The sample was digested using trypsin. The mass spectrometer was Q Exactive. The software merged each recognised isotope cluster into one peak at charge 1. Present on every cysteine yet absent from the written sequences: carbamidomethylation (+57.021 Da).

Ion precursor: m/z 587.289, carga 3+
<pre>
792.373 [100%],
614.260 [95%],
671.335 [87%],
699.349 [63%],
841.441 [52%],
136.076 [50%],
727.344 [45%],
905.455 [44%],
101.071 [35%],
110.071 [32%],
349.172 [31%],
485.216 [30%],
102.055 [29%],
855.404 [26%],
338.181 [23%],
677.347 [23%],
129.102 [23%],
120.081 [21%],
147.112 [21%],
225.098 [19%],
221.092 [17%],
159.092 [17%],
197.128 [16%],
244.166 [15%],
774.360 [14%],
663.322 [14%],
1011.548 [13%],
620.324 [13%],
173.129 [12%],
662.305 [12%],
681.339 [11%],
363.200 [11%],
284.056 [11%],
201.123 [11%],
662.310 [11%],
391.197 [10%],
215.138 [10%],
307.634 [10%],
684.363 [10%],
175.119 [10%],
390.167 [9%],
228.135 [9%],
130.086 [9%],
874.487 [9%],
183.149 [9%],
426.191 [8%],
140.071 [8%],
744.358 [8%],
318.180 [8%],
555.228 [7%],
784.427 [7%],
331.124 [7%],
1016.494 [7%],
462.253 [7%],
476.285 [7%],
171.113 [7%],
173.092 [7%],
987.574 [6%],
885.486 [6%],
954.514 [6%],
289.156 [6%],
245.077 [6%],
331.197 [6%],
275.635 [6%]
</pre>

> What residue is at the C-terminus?
Lysine (K)

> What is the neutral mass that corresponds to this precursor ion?
From (m/z − 1.00728) × 3 we get 1758.845 Da.

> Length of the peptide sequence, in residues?
The peptide is 16 residues long.

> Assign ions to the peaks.
- y1 +K, 147.112
- y3 +SD, 349.172
- y4 +I, 462.253
- y6 +GT, 620.324
- y7 +G, 677.347
- y8 +N(deam), 792.373
- y9 +L, 905.455
- b2 +SH, 225.098
- b3 +L, 338.181
- b4 +M(ox), 485.216
- b5 +E, 614.260
- b5++, 307.634
- b6 +I, 727.344
- b7 +Q, 855.404
- y1-H2O, 129.102
- y1-NH3, 130.086
- y8-H2O, 774.360
- y10-NH3, 1016.494
- a6, 699.349
- int(IS-CO), 173.129
- int(TI-H2O), 197.128
- int(IS), 201.123
- int(TI), 215.138
- int(N(deam)GGT), 331.124
- int(LM(ox)E), 390.167
- Imm-Q, 101.071
- Imm-E, 102.055
- Imm-H, 110.071

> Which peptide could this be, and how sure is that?
SHLM(ox)EIQLN(deam)GGTISDK - high

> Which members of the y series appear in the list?
y1, y3, y4, y6, y7, y8 and y9.